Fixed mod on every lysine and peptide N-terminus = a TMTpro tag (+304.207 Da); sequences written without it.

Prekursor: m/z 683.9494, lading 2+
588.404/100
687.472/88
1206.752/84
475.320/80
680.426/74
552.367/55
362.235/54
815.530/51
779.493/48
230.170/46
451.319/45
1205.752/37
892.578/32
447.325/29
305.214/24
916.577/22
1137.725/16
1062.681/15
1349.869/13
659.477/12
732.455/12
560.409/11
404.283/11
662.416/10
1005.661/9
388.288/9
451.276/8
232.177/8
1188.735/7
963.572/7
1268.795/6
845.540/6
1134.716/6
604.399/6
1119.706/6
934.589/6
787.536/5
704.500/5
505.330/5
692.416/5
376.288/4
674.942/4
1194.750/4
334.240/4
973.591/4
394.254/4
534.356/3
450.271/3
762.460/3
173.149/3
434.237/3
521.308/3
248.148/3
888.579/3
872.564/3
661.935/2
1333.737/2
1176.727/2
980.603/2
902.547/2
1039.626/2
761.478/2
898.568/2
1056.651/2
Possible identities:
* GILVQTK | secure
Molecular formula: C50[13C]14H113N11[15N]4O16
Theoretical neutral mass: 1365.8841 Da
Cleavages seen: 6 of 6
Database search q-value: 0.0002
Protein: Histone H1.2 (H1-2, P15864)
Protein's organism: Mus musculus
Observed mass: 1365.884 Da
Stretches of unproven order: none
Annotation: 305.21 cleaved tag, 334.24 a_1, 362.24 b_1, 447.33 a_2, 451.32 y_1, 475.32 b_2, 534.36 y_2-H2O, 552.37 y_2, 560.41 a_3, 588.40 b_3, 659.48 a_4, 662.42 y_3-H2O, 674.94 precursor-H2O++, 680.43 y_3, 687.47 b_4, 761.48 y_4-H2O, 762.46 y_4-NH3, 779.49 y_4, 787.54 a_5, 815.53 b_5, 888.58 a_6, 892.58 y_5, 898.57 b_6-H2O, 916.58 b_6, 1005.66 y_6

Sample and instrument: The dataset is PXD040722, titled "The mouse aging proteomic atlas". This sample is of Mus musculus origin. Sample conditions: strain: C57BL/6J; genotype: wild type; mixed in run: ages 6, 15, 24 and 30 months. Proteolysis was carried out with trypsin. Data were collected on Orbitrap Fusion Lumos.